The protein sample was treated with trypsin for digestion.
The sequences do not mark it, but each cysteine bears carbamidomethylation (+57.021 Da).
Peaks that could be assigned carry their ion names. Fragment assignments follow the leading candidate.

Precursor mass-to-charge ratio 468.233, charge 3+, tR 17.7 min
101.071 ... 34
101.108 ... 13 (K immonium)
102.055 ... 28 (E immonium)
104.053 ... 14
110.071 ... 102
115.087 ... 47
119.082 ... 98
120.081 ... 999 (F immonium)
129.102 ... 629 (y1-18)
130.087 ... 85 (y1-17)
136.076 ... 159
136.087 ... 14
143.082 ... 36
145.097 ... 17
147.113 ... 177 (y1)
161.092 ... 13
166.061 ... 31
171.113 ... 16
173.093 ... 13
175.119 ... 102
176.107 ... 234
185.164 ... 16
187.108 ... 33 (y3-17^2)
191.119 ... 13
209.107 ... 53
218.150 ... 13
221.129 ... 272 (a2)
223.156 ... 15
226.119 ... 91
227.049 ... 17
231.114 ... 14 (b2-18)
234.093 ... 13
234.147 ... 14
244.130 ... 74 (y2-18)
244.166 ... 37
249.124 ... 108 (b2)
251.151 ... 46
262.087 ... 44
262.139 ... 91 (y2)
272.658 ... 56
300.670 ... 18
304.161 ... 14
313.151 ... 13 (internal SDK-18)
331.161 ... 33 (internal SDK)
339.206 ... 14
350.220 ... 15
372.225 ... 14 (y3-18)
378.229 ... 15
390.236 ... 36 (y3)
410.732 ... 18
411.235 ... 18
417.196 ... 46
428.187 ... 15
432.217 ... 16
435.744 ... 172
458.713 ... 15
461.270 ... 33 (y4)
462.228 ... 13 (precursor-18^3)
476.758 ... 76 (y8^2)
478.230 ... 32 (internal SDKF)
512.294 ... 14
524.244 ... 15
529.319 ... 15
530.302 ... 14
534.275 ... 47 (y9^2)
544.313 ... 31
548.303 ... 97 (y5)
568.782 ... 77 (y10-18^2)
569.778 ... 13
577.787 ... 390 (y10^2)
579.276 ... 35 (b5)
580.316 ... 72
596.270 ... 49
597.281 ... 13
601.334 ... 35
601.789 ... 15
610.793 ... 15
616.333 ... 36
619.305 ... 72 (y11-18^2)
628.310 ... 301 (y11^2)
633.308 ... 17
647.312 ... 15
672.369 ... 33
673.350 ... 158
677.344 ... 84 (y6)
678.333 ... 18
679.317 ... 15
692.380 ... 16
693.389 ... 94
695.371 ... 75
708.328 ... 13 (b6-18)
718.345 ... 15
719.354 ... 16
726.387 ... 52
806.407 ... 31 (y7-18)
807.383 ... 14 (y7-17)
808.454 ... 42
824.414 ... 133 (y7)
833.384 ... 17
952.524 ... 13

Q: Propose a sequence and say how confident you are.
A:
#1 FTSDKFESAKDK, 99%